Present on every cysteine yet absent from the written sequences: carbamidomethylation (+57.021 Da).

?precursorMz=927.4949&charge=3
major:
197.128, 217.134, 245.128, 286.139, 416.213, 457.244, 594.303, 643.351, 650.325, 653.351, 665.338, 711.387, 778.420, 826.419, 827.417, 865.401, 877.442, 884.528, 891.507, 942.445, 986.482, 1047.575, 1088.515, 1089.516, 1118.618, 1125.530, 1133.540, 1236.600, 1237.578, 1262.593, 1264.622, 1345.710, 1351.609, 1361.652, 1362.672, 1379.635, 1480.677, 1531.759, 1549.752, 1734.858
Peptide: KLPVTTMLYALGLDDEEILAHFYK (confidence 90%)
Chemical formula: C130H202N28O37S
Intensity explained: 40%
Bond coverage: 11 of 23
Source protein: DNA-directed RNA polymerase subunit beta (rpoB, A0A1I7NCW8)
Neutral mass: 2779.463 Da
Order not shown by the fragments: K1-L8, G12-L13, D15-E17, F22-K24
Matched peaks:
y6 778.420
y13 1549.752
y5 665.338
b8 884.528
y4 594.303
b10 1118.618
y10 1264.622
y11 1379.635
y3 457.244
y11-H2O 1361.652
y7 891.507
PVTTML internal 643.351
GLD internal 286.139
b9 1047.575
y13-H2O 1531.759

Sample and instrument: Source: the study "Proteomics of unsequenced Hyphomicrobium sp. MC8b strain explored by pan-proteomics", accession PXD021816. Organism of origin: Hyphomicrobium sp. MC8b. Sample conditions: strain: MC8b; material: cells; medium: mineral minimal medium; time: exponential phase; genome: PRJEB40967. Proteins were subjected to digestion with trypsin. The instrument used was Q Exactive HF.